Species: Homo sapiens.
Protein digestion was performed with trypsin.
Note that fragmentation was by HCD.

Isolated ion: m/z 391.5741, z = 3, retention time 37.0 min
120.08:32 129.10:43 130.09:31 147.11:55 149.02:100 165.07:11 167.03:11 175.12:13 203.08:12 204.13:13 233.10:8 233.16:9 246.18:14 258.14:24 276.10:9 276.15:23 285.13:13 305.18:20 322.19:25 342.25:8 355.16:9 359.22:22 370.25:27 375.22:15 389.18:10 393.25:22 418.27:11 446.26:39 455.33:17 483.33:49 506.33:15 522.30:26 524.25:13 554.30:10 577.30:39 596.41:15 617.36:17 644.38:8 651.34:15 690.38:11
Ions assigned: y(1) 147.11 | y(2) 276.15 | y(3) 375.22 | y(4) 446.26 | y(5) 577.30 | y(6) 690.38 | b(4) 370.25 | b(5) 483.33 | b(6) 596.41 | y(1)-H2O 129.10 | y(1)-NH3 130.09 | y(2)-H2O 258.14 | b(5)-H2O++ 233.16 | a(4) 342.25 | a(5) 455.33
Ranked matches:
1. KAAVIIMAVEK	0.99
Chemical formula: C53H97N13O14S
Theoretical neutral mass: 1171.6999 Da
Precursor error: +0.5 ppm
Protein match: E3 ubiquitin-protein ligase UBR5 (UBR5, O95071)
Protein positions: 863-873
Organism: Homo sapiens
Measured neutral mass: 1171.700 Da
Order not shown by the fragments: K1-V4